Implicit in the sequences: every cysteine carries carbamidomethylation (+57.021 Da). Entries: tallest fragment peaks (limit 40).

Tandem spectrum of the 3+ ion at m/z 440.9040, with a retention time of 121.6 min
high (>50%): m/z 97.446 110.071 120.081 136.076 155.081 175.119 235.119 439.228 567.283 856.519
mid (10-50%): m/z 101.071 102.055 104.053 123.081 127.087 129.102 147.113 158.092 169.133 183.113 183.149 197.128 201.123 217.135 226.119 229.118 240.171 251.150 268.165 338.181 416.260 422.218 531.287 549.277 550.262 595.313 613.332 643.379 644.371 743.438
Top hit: GPILMELQTYR
Reliability: near certain
Alternatives: none
Molecular formula: C59H97N15O17S
Theoretical neutral mass: 1319.6908 Da
Matched intensity: 40%
Backbone bonds with an ion: 6 of 10
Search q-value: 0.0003
Source protein: Pyruvate dehydrogenase E1 component subunit alpha, somatic form, mitochondrial (Pdha1, P35486)
Position in protein: 278-288
Fragment matches: 101.071 [imm Q]; 102.055 [imm E]; 104.053 [imm M]; 127.087 [a2]; 136.076 [imm Y]; 155.081 [b2]; 158.092 [y1-NH3]; 175.119 [y1]; 240.171 [a3]; 268.165 [b3]; 338.181 [y2]; 439.228 [y3]; 549.277 [y4-H2O]; 550.262 [y4-NH3]; 567.283 [y4]

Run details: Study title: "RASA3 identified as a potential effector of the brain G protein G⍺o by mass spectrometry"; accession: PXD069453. Organism(s): Mus musculus. Digestion protease: trypsin. Instrument = Q Exactive Plus; fragmentation = HCD.